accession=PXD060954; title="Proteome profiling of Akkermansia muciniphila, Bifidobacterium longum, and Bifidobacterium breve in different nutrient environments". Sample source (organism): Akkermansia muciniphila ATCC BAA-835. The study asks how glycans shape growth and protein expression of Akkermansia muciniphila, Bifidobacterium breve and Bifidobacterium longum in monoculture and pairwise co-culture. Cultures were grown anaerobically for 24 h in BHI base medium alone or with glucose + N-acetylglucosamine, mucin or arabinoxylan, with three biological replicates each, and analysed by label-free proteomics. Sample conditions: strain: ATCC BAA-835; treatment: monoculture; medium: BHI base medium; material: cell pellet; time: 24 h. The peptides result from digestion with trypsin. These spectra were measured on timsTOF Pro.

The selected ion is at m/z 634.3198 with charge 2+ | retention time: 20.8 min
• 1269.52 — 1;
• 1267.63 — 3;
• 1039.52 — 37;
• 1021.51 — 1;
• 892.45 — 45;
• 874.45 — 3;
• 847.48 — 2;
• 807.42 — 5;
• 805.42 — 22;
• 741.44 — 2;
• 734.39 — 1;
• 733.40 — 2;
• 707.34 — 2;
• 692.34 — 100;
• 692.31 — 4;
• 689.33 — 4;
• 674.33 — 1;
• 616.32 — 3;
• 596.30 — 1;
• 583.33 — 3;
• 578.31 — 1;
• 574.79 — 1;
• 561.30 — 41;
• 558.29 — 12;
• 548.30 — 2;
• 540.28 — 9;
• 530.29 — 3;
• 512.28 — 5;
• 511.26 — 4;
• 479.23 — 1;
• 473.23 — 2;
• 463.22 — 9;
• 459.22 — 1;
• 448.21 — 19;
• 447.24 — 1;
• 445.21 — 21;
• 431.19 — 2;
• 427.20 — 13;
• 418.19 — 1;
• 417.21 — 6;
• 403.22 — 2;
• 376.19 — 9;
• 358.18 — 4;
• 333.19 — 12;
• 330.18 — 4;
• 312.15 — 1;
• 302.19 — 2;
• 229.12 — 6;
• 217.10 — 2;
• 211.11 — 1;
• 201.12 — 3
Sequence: EVFSIMLDGTR
Reliability: 0.99
Formula: C55H90N14O18S
Precursor error: -2.2 ppm
Explained intensity: 82%
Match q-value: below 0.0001
Protein: Peptidase M16 domain protein (Amuc_0576, B2UPD6)
Residues: 160-170
Taxon: Akkermansia muciniphila
Identified fragments: [(333.19, "y3"), (448.21, "y4"), (561.30, "y5"), (692.34, "y6"), (805.42, "y7"), (403.22, "y7++"), (892.45, "y8"), (1039.52, "y9"), (229.12, "b2"), (376.19, "b3"), (463.22, "b4"), (707.34, "b6"), (431.19, "y4-NH3"), (674.33, "y6-H2O"), (874.45, "y8-H2O"), (1021.51, "y9-H2O"), (511.26, "y9-H2O++"), (358.18, "b3-H2O"), (445.21, "b4-H2O"), (558.29, "b5-H2O"), (689.33, "b6-H2O"), (201.12, "a2"), (1267.63, "prec"), (479.23, "int FSIM")]